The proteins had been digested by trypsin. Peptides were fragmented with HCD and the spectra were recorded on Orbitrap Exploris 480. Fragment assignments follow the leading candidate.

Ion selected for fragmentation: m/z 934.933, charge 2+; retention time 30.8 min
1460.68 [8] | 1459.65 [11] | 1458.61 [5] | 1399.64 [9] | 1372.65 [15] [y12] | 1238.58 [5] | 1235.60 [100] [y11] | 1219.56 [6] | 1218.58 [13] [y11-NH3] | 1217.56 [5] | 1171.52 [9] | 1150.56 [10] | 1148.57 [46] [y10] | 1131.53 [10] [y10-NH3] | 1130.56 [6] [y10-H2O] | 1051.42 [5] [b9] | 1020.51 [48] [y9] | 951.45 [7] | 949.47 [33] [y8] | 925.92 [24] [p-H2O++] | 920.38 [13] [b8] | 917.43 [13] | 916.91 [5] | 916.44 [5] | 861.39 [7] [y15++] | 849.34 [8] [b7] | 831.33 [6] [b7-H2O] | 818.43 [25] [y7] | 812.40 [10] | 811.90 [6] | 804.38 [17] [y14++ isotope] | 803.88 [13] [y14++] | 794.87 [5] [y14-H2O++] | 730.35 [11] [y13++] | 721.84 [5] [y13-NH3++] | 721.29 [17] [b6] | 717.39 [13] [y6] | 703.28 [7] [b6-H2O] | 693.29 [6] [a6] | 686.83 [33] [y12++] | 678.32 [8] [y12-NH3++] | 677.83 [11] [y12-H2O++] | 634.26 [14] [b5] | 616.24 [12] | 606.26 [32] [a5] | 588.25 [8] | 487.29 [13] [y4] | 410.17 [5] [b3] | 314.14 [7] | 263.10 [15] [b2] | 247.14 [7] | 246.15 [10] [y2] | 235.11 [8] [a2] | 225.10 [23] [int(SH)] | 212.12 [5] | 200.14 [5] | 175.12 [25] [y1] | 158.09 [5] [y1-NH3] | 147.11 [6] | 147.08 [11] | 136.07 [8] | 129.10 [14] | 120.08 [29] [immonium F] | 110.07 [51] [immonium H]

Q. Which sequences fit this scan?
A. FDFSHSQAMTTEQIAR (0.99)

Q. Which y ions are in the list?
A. y1, y2, y4, y6, y7, y8, y9, y10, y11, y12, y13, y14 and y15.

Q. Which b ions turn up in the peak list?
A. b2, b3, b5, b6, b7, b8 and b9.